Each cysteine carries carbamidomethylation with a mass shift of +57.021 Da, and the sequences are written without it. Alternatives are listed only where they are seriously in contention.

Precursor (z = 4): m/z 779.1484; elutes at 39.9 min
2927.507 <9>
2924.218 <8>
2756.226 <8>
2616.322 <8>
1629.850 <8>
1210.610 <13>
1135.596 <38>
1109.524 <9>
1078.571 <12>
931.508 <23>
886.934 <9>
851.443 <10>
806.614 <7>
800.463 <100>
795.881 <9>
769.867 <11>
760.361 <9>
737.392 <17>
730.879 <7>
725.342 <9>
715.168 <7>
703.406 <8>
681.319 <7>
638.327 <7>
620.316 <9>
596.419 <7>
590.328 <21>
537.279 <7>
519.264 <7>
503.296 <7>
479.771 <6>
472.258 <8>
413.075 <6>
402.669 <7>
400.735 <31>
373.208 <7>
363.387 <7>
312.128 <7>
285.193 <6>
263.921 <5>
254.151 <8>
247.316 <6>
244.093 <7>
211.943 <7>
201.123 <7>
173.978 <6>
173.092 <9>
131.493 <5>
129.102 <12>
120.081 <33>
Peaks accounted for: 503.30 y4; 590.33 y5 +S; 703.41 y6 +L; 800.46 y7 +P; 400.74 y7(2+); 931.51 y8 +M; 1078.57 y9 +F; 1135.60 y10 +G; 537.28 b5; 638.33 b6 +T; 737.39 b7 +V; 851.44 b8 +N; 1109.52 b10 +EE; 519.26 b5-H2O; 620.32 b6-H2O; 725.34 b14-NH3(2+); 760.36 b15-H2O(2+); 795.88 b16-H2O(2+); 173.09 internal TA; 201.12 internal TV; 244.09 internal NE; 373.21 internal GTIT; 120.08 imm(F)
Sequence: HQGTITVNEEGTQAAAVTAVGFMPLSTQVR
Reliability: 90%
PTMs: none | Precursor error: +1.1 ppm | Explained intensity: 66% | Backbone bonds with an ion: 12 of 29 | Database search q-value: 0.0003 | Neutral mass: 3112.564 Da | Order not shown by the fragments: H1-I5, G11-V20, T27-R30

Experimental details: The protein sample was treated with trypsin for digestion. The instrument used was Q Exactive.